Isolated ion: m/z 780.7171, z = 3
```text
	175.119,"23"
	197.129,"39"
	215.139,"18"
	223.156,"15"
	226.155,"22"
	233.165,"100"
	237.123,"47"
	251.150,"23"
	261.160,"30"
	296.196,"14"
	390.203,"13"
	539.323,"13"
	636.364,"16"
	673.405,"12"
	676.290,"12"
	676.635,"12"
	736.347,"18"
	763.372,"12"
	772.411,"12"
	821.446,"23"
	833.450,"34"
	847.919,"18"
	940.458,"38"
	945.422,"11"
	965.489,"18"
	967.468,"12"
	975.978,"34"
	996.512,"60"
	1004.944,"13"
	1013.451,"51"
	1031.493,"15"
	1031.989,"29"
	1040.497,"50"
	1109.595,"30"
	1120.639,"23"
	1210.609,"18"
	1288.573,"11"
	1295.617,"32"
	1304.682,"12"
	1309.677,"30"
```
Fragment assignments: 175.119 (y1 +R) | 833.450 (y8) | 996.512 (y9 +Y) | 1109.595 (y10 +L) | 847.919 (y14++) | 940.458 (y16++ +GQ) | 975.978 (y17++ +A) | 1040.497 (y18++ +E) | 261.160 (b2 +FI) | 390.203 (b3 +E) | 967.468 (y17-NH3++) | 1031.493 (y18-H2O++) | 1031.989 (y18-NH3++) | 233.165 (a2)
Sequence: FIEAGQYNNH[+57.0215]LYGTSVQSVR (confidence 0.35)
Observed mass: 2339.129 Da

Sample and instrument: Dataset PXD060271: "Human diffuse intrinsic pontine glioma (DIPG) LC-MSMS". Sampled organism(s): Homo sapiens. Recorded for this sample: material: cells; extract: anti-Flag immunoprecipitation. The proteins underwent trypsin digestion. Recorded with HCD fragmentation (instrument: Q Exactive HF).